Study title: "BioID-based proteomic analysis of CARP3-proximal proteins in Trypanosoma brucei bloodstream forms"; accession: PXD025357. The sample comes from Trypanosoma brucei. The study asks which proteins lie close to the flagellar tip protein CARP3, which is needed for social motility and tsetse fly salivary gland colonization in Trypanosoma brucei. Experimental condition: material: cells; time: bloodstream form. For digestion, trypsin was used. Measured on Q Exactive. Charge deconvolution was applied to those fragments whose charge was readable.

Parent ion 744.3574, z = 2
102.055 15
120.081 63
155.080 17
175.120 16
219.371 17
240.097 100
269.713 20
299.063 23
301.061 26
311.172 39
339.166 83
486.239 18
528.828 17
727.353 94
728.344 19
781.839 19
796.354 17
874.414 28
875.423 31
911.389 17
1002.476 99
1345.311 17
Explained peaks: 240.097: b2 | 1002.476: y8 | 727.353: y6 | 339.166: b3 | 120.081: imm(F) | 311.172: a3 | 874.414: y7 | 486.239: b4 | 175.120: y1
Leading candidate: (pyro)-QQVFQFFSFGNR (prob. 99%)
Elemental formula: C71H94N18O18 | Theoretical neutral mass: 1486.6993 Da | Precursor error: +0.6 ppm | Cleavages seen: 6 of 11 | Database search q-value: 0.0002 | Protein: GRAM domain-containing protein (Tb09.160.5200, Q38EN1) | Position in protein: 243-254 | Protein's organism: Trypanosoma brucei